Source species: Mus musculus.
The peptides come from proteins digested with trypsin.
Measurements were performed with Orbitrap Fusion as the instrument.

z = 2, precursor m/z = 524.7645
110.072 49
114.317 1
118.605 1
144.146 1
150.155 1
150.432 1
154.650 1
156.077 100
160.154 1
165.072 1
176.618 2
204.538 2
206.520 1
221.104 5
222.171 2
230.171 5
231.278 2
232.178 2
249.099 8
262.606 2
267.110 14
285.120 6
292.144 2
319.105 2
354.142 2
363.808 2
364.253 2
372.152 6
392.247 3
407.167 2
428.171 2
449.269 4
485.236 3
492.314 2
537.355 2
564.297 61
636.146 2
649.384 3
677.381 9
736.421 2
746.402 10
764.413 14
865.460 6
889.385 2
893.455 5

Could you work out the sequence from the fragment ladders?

A neutral mass of 1047.514 Da follows from the precursor at m/z 524.7645 with charge 2+.

y series (read from the C-terminus; start 19.018, water plus a proton):
y1 156.077: +137.059 = H
y2 285.120: +129.043 = E
y3 372.152: +87.032 = S
y4 485.236: +113.084 = L/I
Last y -> MH+ (whole peptide): 563.29 = a gap, left open

b series, read from the N-terminus, beginning at a proton (1.007):
b1 392.247: +391.240 = S with the terminal +304.21
b2 449.269: +57.022 = G
b3 564.297: +115.028 = D
b4 677.381: +113.084 = L/I
b5 764.413: +87.032 = S
b6 893.455: +129.042 = E
Taking water and the last b ion from MH+ leaves 137.06 = H

(tmtpro)-SGDISEH matches; calculated mass 1047.516 Da. The mass differences alone cannot distinguish L from I.

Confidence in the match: 0.99
Ion assignments:
m/z 110.072: H immonium
m/z 156.077: y1
m/z 267.110: y2-H2O
m/z 285.120: y2
m/z 354.142: y3-H2O
m/z 364.253: a1
m/z 372.152: y3
m/z 392.247: b1
m/z 449.269: b2
m/z 485.236: y4
m/z 564.297: b3
m/z 649.384: a4
m/z 677.381: b4
m/z 736.421: a5
m/z 746.402: b5-H2O
m/z 764.413: b5
m/z 865.460: a6
m/z 893.455: b6